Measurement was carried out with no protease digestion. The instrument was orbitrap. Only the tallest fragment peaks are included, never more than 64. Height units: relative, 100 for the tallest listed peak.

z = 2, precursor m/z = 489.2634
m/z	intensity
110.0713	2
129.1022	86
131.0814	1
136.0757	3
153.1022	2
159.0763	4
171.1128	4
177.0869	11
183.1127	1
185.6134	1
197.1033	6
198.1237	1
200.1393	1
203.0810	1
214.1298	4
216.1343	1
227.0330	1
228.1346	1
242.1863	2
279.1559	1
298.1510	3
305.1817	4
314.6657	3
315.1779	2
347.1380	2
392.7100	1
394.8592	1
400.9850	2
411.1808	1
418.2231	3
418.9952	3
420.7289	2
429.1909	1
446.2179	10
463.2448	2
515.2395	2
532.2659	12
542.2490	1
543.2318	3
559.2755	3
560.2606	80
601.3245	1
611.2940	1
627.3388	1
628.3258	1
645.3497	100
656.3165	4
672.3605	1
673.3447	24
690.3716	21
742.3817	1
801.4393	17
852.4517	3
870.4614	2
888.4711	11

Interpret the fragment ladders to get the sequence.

The precursor's neutral mass is 976.512 Da, given m/z 489.2634 and charge 2+.

b ladder as read from the N-terminus, with a proton (1.007) as the base:
b2 214.1298: +213.1225 = tentatively G + R, or N + V, order unknown
b3 315.1779: +101.0481 = T
b4 446.2179: +131.0400 = M
b5 560.2606: +114.0427 = N
b6 673.3447: +113.0841 = L/I
b7 801.4393: +128.0946 = K
b8 888.4711: +87.0318 = S
Gap from the last b ion to MH+ - H2O: 71.04 = A

Together the steps give [gap 213.1225]TMNLKSA, with each open stretch written as its mass. Any L could be I.

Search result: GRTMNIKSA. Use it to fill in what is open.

The gap of 213.1225 is GR, calculated 213.123.
Calculated mass 976.512 Da; observed 976.512 Da.

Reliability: high, 99%
Peak identities: 177.0869 y_2+, 305.1817 y_3+, 214.1298 b_2+, 315.1779 b_3+, 446.2179 b_4+, 560.2606 b_5+, 673.3447 b_6+, 801.4393 b_7+, 888.4711 b_8+, 159.0763 y_2-H2O+, 197.1033 b_2-NH3+, 298.1510 b_3-NH3+, 429.1909 b_4-NH3+, 542.2490 b_5-H2O+, 543.2318 b_5-NH3+, 656.3165 b_6-NH3+, 392.7100 b_7-NH3++, 870.4614 b_8-H2O+, 418.2231 a_4+, 532.2659 a_5+, 645.3497 a_6+, 198.1237 internal KS-H2O, 200.1393 internal NI-CO, 216.1343 internal KS, 228.1346 internal NI, 242.1863 internal IK, 347.1380 internal TMN